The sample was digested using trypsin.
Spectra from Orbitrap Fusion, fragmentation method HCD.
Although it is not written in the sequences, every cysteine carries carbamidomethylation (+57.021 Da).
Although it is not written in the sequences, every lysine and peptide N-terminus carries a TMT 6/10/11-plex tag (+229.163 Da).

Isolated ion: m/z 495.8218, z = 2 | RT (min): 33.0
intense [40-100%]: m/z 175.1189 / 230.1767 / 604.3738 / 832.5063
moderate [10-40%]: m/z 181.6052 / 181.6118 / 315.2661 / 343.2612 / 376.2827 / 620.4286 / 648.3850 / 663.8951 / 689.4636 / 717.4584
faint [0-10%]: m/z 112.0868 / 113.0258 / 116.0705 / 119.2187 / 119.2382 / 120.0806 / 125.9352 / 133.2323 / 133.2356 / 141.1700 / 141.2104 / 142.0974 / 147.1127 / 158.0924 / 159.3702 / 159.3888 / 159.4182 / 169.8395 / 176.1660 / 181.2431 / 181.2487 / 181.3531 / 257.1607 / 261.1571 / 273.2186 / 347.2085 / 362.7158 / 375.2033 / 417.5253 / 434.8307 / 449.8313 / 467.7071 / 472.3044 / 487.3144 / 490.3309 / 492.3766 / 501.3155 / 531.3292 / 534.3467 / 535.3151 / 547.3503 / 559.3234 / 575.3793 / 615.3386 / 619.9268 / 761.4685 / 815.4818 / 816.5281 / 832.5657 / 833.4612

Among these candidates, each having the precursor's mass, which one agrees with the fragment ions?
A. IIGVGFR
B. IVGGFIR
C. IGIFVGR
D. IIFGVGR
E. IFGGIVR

E, peptide IFGGIVR. Totals of matched b and y ions: 3 for A, 3 for B, 3 for C, 3 for D and 8 for E.

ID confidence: 0.99
Interpreted peaks:
mz,ion
175.1189,y1+
501.3155,y5+
648.3850,y6+
343.2612,b1+
490.3309,b2+
547.3503,b3+
604.3738,b4+
717.4584,b5+
816.5281,b6+
158.0924,y1-NH3+
257.1607,y2-NH3+
315.2661,a1+
689.4636,a5+
487.3144,p-NH3++
112.0868,imm(R-NH3)
120.0806,imm(F)